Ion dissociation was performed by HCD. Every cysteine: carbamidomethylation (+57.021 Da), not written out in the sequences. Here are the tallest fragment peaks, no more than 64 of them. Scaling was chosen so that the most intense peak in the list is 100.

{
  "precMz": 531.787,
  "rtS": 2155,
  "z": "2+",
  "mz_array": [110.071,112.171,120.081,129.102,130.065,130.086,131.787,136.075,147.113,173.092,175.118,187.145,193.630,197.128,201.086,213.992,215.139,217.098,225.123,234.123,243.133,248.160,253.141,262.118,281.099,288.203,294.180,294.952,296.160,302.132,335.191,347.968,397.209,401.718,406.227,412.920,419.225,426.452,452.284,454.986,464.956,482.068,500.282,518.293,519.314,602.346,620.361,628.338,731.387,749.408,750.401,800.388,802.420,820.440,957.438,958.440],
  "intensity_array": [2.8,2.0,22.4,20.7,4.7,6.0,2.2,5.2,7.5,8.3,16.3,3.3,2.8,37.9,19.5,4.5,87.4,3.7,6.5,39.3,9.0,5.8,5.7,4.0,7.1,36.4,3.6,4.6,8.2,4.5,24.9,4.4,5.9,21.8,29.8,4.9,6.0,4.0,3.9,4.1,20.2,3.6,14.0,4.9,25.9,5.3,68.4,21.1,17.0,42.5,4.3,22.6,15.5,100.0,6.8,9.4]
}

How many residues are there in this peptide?
It contains 10 residues.

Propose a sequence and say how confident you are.
EIAETLASTK (prob. 99%)

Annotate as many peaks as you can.
m/z 129.102: y1-H2O
m/z 130.086: y1-NH3
m/z 147.113: y1
m/z 173.092: int. AE-CO
m/z 201.086: int. AE
m/z 215.139: a2
m/z 225.123: b2-H2O
m/z 243.133: b2
m/z 248.160: y2
m/z 296.160: b3-H2O
m/z 302.132: int. AET
m/z 335.191: y3
m/z 401.718: y8-H2O++
m/z 406.227: y4
m/z 519.314: y5
m/z 602.346: y6-H2O
m/z 620.361: y6
m/z 731.387: y7-H2O
m/z 749.408: y7
m/z 820.440: y8